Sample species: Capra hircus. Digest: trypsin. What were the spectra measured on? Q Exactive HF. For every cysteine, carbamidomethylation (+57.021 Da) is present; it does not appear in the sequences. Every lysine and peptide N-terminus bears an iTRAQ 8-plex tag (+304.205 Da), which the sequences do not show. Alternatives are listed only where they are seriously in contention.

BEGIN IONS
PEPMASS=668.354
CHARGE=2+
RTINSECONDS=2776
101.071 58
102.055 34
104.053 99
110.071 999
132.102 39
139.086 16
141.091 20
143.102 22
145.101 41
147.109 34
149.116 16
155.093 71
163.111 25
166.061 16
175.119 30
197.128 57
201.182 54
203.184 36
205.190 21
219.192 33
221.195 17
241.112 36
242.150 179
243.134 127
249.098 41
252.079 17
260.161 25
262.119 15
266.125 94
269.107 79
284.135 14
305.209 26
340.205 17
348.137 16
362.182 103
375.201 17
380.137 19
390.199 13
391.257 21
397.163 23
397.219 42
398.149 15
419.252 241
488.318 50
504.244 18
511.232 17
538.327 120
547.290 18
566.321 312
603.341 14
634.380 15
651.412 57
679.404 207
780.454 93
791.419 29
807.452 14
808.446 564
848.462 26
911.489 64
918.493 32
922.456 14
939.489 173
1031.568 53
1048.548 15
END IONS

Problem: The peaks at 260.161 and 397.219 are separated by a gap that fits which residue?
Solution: Here the gap is 137.058, a match for histidine (H) with its residue mass of 137.059.

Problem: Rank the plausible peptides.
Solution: NFLEMHQL (very strong, 99%)

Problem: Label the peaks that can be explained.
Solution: y1 at 132.102 | y2 at 260.161 | y3 at 397.219 | b1 at 419.252 | b2 at 566.321 | b3 at 679.404 | b4 at 808.446 | b5 at 939.489 | y2-H2O at 242.150 | y2-NH3 at 243.134 | y4-NH3 at 511.232 | b4-NH3 at 791.419 | b5-NH3 at 922.456 | a1 at 391.257 | a2 at 538.327 | a3 at 651.412 | a4 at 780.454 | a5 at 911.489 | int. MH-CO at 241.112 | int. HQ at 266.125 | int. MH at 269.107 | int. EMH-H2O at 380.137 | int. FLE at 390.199 | int. MHQ at 397.163 | int. EMH at 398.149 | imm. Q at 101.071 | imm. E at 102.055 | imm. M at 104.053 | imm. H at 110.071 | intact tag at 305.209

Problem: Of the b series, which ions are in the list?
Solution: b1, b2, b3, b4 and b5.